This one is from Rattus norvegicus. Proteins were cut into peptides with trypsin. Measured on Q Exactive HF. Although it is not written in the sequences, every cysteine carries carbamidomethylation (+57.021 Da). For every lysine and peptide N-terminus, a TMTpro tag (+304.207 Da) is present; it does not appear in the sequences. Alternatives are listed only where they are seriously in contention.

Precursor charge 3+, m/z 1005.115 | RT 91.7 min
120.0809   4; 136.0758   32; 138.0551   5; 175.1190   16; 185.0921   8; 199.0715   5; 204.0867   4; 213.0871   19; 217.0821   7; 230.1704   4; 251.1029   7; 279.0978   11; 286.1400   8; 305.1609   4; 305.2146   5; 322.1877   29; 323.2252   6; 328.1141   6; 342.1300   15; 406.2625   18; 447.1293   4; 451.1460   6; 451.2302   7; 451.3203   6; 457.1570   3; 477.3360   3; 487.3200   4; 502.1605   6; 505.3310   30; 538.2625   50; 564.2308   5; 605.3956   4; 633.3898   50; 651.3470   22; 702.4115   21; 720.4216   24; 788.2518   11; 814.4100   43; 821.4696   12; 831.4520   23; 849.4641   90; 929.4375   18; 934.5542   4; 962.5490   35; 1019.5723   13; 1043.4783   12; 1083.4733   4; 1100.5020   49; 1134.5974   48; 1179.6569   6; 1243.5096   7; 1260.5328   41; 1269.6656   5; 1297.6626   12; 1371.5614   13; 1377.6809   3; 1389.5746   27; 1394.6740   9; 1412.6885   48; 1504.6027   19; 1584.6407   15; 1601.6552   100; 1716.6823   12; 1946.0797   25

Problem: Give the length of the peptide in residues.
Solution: It has 23 residues.

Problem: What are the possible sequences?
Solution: TVQSELGDYDPDECGNDYISEFR (almost certain)

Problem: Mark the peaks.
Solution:
120.0809 imm F
136.0758 imm Y
175.1190 y1
185.0921 int(DP-CO)
199.0715 int(SE-H2O)
213.0871 int(DP)
217.0821 int(SE)
251.1029 int(DY-CO)
279.0978 int(DY)
286.1400 int(LGD)
305.1609 y2-NH3
305.2146 intact tag
322.1877 y2
328.1141 int(DPD)
342.1300 int(PDE)
406.2625 b1
447.1293 int(CGND)
451.1460 int(GDYD)
451.2302 y3
457.1570 int(DPDE)
477.3360 a2
487.3200 b2-H2O
502.1605 int(PDEC)
505.3310 b2
538.2625 y4
605.3956 a3
633.3898 b3
651.3470 y5
702.4115 b4-H2O
720.4216 b4
814.4100 y6
821.4696 a5
831.4520 b5-H2O
849.4641 b5
929.4375 y7
934.5542 a6
962.5490 b6
1019.5723 b7
1043.4783 y8
1083.4733 y9-NH3
1100.5020 y9
1134.5974 b8
1243.5096 y10-NH3
1260.5328 y10
1269.6656 a9
1297.6626 b9
1371.5614 y11-H2O
1389.5746 y11
1394.6740 b10-H2O
1412.6885 b10
1504.6027 y12
1584.6407 y13-NH3
1601.6552 y13
1716.6823 y14

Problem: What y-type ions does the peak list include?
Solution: y1, y2, y3, y4, y5, y6, y7, y8, y9, y10, y11, y12, y13 and y14.

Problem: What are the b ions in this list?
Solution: b1, b2, b3, b4, b5, b6, b7, b8, b9 and b10.

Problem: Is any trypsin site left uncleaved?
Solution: No, none.

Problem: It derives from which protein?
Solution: Erythrocyte membrane protein band 4.1-like 3 (Epb41l3, A6KF70), residues 235 to 257 (not unique: other genes encoding it, 2).